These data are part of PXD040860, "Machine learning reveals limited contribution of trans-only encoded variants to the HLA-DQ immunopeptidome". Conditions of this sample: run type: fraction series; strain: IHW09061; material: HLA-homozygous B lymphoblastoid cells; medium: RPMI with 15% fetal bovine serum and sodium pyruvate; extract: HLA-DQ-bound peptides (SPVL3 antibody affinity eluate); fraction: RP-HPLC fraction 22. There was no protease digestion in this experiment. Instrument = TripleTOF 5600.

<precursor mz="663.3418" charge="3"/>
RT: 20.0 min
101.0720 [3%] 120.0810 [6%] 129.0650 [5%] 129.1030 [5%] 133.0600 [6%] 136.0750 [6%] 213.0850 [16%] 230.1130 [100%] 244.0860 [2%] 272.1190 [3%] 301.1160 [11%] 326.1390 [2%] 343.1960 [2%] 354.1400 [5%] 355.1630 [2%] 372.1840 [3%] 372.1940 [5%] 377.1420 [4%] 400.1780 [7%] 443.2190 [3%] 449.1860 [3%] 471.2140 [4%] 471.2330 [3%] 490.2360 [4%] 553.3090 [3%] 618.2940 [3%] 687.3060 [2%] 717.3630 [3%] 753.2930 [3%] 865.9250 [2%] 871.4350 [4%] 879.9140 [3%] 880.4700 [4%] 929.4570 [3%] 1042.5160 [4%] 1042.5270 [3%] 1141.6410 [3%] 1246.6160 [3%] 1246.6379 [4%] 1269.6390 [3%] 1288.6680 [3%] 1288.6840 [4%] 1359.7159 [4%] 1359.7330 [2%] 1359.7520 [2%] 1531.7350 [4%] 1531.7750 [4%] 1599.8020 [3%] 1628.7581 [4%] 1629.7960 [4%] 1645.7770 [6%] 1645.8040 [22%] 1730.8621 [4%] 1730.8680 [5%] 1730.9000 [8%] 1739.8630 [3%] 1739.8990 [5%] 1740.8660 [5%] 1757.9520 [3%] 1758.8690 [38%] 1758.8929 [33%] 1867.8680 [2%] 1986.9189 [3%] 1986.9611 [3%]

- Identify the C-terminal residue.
  N, that is, asparagine.

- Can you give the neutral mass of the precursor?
  1987.004 Da = 3 × (m/z − 1.00728).

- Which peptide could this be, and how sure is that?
  GAGDVAFVKHSTVFDNLPN
Probability: 0.99
Close rivals: none found

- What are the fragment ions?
  133.06 y_1
230.11 y_2
343.20 y_3
129.07 b_2
301.12 b_4
400.18 b_5
471.21 b_6
618.29 b_7
717.36 b_8
1269.64 b_13
1531.74 b_15
1645.80 b_16
1758.87 b_17
879.91 b_17^2
213.09 y_2-NH3
1628.76 b_16-NH3
1740.87 b_17-H2O
871.44 b_17-NH3^2
101.07 a_2
372.18 a_5
443.22 a_6
1730.87 a_17
272.12 int. GDV
326.14 int. HST
377.14 int. FDN
120.08 F immonium

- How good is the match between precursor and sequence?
  Calculated m/z: 663.3339; error: +11.9 ppm.

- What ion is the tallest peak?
  Peak m/z 230.1130 -> y_2: the last 2 residues (PN), charge 1+.

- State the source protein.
  Serotransferrin (TF, Q29443, Bos taurus), residues 221 to 239.

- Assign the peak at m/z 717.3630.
  It is b_8 at m/z 717.3630: the first 8 residues (GAGDVAFV), charge 1+.